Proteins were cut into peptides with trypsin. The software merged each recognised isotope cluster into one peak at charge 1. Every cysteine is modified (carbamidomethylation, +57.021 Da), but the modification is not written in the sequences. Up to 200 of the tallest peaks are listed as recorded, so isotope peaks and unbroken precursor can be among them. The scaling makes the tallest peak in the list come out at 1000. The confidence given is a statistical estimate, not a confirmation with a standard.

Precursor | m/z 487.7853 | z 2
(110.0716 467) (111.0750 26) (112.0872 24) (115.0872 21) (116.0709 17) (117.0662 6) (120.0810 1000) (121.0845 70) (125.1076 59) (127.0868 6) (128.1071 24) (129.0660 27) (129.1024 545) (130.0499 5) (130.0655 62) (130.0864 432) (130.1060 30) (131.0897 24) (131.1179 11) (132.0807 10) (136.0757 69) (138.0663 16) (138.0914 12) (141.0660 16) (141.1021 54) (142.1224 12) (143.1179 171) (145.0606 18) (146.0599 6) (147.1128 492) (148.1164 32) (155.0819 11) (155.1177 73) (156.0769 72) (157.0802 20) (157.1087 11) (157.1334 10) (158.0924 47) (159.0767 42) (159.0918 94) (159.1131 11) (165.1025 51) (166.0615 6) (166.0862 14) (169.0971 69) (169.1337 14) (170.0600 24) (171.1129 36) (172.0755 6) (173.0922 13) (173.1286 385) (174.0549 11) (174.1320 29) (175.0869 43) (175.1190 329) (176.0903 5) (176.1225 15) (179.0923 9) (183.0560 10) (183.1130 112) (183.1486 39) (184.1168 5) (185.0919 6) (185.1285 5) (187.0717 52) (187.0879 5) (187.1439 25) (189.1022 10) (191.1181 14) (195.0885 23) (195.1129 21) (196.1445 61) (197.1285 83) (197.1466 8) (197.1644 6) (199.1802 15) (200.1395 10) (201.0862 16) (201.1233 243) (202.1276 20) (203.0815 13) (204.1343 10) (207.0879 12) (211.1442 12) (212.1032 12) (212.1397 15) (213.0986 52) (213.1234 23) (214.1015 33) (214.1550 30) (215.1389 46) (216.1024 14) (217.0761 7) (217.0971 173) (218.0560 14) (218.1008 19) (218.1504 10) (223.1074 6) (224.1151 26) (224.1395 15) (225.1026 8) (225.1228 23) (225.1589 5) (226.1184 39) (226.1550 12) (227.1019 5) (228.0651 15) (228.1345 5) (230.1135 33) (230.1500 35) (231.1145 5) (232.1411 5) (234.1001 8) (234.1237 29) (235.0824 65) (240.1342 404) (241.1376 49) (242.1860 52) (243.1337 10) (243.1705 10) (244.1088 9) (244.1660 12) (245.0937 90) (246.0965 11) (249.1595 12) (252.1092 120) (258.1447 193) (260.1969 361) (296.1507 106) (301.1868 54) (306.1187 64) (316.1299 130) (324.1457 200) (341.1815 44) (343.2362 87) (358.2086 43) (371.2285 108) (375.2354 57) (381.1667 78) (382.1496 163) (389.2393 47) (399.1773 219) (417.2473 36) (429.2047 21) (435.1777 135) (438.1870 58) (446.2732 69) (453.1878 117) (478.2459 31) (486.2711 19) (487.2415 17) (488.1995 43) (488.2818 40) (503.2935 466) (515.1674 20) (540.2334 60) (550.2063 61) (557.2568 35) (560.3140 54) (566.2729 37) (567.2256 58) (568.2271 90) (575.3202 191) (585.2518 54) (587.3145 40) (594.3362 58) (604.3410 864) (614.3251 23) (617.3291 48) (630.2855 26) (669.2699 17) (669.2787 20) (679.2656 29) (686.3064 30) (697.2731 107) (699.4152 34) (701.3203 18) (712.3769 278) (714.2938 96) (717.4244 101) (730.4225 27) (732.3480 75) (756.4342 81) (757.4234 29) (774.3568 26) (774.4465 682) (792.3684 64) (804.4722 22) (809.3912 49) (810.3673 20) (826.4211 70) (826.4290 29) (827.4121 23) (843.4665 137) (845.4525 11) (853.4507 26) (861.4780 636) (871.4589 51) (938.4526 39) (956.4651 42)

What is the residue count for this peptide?
Number of residues: 10.

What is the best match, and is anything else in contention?
LSGLTGATVR, confident, 99%

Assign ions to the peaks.
112.09: imm. R-NH3, 157.11: y(1)-H2O, 158.09: y(1)-NH3, 173.13: a(2), 174.13: a(2) M+1, 175.12: y(1), 176.12: y(1) M+1, 183.11: b(2)-H2O, 184.12: b(2)-H2O M+1, 201.12: b(2), 202.13: b(2) M+1, 212.10: int. TGA-H2O, 230.11: int. TGA, 230.15: a(3), 231.11: int. TGA M+1, 240.13: b(3)-H2O, 241.14: b(3)-H2O M+1, 258.14: b(3), 343.24: a(4), 358.21: y(3)-NH3, 371.23: b(4), 375.24: y(3), 446.27: y(4), 503.29: y(5), 587.31: y(6)-NH3, 604.34: y(6), 699.42: y(7)-H2O, 717.42: y(7), 756.43: y(8)-H2O, 757.42: y(8)-NH3, 774.45: y(8), 843.47: y(9)-H2O, 861.48: y(9)

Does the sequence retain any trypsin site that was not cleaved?
No missed cleavages.